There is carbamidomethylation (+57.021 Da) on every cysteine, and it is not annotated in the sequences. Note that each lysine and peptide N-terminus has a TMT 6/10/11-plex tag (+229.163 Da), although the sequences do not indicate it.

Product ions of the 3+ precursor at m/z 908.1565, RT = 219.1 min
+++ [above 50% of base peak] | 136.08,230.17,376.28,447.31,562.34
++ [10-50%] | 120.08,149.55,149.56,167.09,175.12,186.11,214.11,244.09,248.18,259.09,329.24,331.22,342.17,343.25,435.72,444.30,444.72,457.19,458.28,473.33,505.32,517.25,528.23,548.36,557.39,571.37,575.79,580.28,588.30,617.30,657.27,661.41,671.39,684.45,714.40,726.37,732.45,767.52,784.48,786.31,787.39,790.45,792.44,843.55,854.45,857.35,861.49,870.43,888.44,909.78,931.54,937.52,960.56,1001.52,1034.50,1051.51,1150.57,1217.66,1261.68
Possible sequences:
1) EEQ(+0.98)RDYVFYLAVGNYRLK (low, 50%)
2) none of these (low, 50%)
Fragment ions: 376.28 is y1+, 617.30 is b3+, 888.44 is b5+, 444.72 is b5++, 1051.51 is b6+, 1150.57 is b7+, 575.79 is b7++, 787.39 is b10++, 870.43 is b5-H2O+, 435.72 is b5-H2O++, 517.25 is b6-H2O++, 331.22 is a1+, 120.08 is imm. F, 136.08 is imm. Y

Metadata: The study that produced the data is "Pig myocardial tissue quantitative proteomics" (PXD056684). This sample is of Sus scrofa domesticus origin. Digestion was done with trypsin. Which instrument and fragmentation? Orbitrap Fusion and HCD.